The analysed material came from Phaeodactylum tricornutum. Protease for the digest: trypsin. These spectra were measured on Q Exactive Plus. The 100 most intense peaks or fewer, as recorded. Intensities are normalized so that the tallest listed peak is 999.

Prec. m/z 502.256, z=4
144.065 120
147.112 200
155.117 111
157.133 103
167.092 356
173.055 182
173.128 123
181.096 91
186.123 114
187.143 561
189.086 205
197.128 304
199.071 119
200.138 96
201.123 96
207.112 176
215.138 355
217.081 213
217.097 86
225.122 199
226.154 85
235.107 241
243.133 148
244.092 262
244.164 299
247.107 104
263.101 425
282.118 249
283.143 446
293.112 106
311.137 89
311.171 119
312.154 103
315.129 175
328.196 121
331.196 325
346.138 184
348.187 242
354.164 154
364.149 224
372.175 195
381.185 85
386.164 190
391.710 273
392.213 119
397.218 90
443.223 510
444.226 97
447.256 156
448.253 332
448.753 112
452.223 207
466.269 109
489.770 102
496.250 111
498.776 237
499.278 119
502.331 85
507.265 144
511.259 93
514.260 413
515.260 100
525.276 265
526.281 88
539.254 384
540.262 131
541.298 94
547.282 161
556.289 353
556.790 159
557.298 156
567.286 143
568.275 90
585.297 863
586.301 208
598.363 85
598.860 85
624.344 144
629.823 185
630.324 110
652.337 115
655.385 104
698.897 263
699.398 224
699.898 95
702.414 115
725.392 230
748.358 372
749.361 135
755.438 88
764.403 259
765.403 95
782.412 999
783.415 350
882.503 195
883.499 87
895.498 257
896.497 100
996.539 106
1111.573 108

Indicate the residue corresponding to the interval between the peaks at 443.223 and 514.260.
Measured gap 71.037 versus residue mass 71.037: a match to alanine (A).

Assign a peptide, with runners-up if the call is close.
KAQDAAYFDTLGTVH[+57.0215]SPK
Match probability: 90%
Other possibilities: -

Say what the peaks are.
[(147.112, "y(1)"), (244.164, "y(2)"), (331.196, "y(3)"), (525.276, "y(4)"), (624.344, "y(5)"), (725.392, "y(6)"), (782.412, "y(7)"), (391.710, "y(7)(2+)"), (895.498, "y(8)"), (448.253, "y(8)(2+)"), (996.539, "y(9)"), (498.776, "y(9)(2+)"), (1111.573, "y(10)"), (556.289, "y(10)(2+)"), (629.823, "y(11)(2+)"), (200.138, "b(2)"), (328.196, "b(3)"), (443.223, "b(4)"), (514.260, "b(5)"), (585.297, "b(6)"), (748.358, "b(7)"), (226.154, "y(2)-H2O"), (507.265, "y(4)-H2O"), (764.403, "y(7)-H2O"), (489.770, "y(9)-H2O(2+)"), (547.282, "y(10)-H2O(2+)"), (311.171, "b(3)-NH3"), (496.250, "b(5)-H2O"), (567.286, "b(6)-H2O"), (568.275, "b(6)-NH3"), (557.298, "a(6)"), (173.128, "internal TV-CO"), (187.143, "internal TL-CO"), (189.086, "internal DT-CO"), (197.128, "internal TL-H2O"), (199.071, "internal DT-H2O"), (201.123, "internal TV"), (207.112, "internal AY-CO"), (215.138, "internal TL"), (217.081, "internal DT"), (235.107, "internal AY"), (244.092, "internal QD"), (263.101, "internal FD"), (282.118, "internal H[+57.0215]S"), (283.143, "internal YF-CO"), (311.137, "internal YF"), (315.129, "internal AQD"), (346.138, "internal FDT-H2O"), (364.149, "internal FDT"), (381.185, "internal VH[+57.0215]S"), (386.164, "internal AQDA"), (452.223, "internal GTVH[+57.0215]"), (392.213, "y(7)(2+)+i"), (444.226, "b(4)+i"), (448.753, "y(8)(2+)+i"), (499.278, "y(9)(2+)+i"), (515.260, "b(5)+i"), (526.281, "y(4)+i"), (556.790, "y(10)(2+)+i"), (586.301, "b(6)+i"), (630.324, "y(11)(2+)+i"), (749.361, "b(7)+i"), (765.403, "y(7)-H2O+i"), (783.415, "y(7)+i"), (896.497, "y(8)+i")]

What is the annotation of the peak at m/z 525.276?
The ion y(4) accounts for m/z 525.276: the last 4 residues (HSPK), charge 1+.

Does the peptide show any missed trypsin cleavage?
Total missed: 1 (after K1).